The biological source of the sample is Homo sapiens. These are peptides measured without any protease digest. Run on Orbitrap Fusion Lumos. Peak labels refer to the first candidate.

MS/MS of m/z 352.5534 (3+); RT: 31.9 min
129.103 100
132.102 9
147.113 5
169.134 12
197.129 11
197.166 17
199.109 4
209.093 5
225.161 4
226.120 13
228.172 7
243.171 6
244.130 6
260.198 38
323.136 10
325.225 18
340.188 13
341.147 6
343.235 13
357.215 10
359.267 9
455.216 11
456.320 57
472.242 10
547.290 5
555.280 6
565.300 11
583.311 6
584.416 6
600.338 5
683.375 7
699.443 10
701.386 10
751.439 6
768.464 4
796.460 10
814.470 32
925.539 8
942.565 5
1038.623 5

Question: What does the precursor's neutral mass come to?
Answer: 1054.638 Da, calculated as (m/z − 1.00728) × 3.

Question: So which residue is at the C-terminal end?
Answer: L/I, that is, leucine or isoleucine.

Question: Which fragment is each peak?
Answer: 132.102: y1 +I; 260.198: y2 +K; 359.267: y3 +V; 456.320: y4 +P; 584.416: y5 +K; 699.443: y6 +D; 814.470: y7 +D; 357.215: b3 +KID; 472.242: b4 +D; 600.338: b5 +K; 796.460: b7 +PV; 243.171: y2-17; 225.161: b2-17; 340.188: b3-17; 455.216: b4-17; 583.311: b5-17; 768.464: a7; 169.134: int. PV-28; 197.129: int. PV; 228.172: int. VK; 244.130: int. DK; 325.225: int. KPV

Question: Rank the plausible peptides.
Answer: KIDDKPVKI
Match confidence: very strong, 99%

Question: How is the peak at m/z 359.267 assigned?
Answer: The ion y3 accounts for m/z 359.267: the last 3 residues (VKI), charge 1+.

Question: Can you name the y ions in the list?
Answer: y1, y2, y3, y4, y5, y6 and y7.

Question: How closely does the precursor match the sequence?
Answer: Since the calculated m/z is 352.5535, the error works out to -0.3 ppm.

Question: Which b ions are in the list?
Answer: b3, b4, b5 and b7.